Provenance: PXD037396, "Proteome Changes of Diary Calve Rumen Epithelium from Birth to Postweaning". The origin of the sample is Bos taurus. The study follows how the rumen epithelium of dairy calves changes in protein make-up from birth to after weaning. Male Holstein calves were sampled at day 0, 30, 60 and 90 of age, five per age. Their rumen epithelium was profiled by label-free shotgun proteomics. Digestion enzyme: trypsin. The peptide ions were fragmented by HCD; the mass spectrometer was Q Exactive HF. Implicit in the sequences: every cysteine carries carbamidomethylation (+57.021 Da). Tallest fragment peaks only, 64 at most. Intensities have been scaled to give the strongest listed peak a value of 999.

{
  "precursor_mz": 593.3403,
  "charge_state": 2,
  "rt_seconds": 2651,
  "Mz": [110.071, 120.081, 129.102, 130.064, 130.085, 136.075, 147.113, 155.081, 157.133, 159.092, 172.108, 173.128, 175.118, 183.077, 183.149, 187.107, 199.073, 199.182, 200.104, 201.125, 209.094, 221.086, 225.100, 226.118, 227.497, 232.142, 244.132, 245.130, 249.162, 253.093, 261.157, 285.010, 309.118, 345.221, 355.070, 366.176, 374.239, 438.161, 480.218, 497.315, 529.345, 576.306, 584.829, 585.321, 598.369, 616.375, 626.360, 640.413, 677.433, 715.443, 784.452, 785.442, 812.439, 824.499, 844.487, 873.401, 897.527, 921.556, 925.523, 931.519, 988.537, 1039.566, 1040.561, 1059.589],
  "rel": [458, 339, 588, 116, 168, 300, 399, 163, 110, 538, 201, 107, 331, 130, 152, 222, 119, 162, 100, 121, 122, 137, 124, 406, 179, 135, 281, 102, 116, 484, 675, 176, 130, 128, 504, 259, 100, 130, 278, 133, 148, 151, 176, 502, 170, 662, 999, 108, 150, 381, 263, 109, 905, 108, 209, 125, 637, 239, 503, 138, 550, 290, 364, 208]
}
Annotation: y1 = 147.113 | y2 = 261.157 | y3 = 374.239 | b4 = 497.315 | b4²⁺ = 249.162 | b5 = 626.360 | b6 = 812.439 | b7 = 925.523 | b8 = 1039.566 | y1-H2O = 129.102 | y1-NH3 = 130.085 | y2-NH3 = 244.132 | a5 = 598.369 | a7 = 897.527 | parent-NH3²⁺ = 584.829 | immonium W = 159.092 | b8+i = 1040.561
Interpretation: RNLLEWLNK
Probability: 99%
Runners-up: none close
Modifications: none
Theoretical neutral mass: 1184.6666 Da
Cleavages seen: 5 of 8
From protein: Carboxymethylenebutenolidase homolog (CMBL, A0AAA9S4I6)
Position in protein: 256-264
Measured neutral mass: 1184.666 Da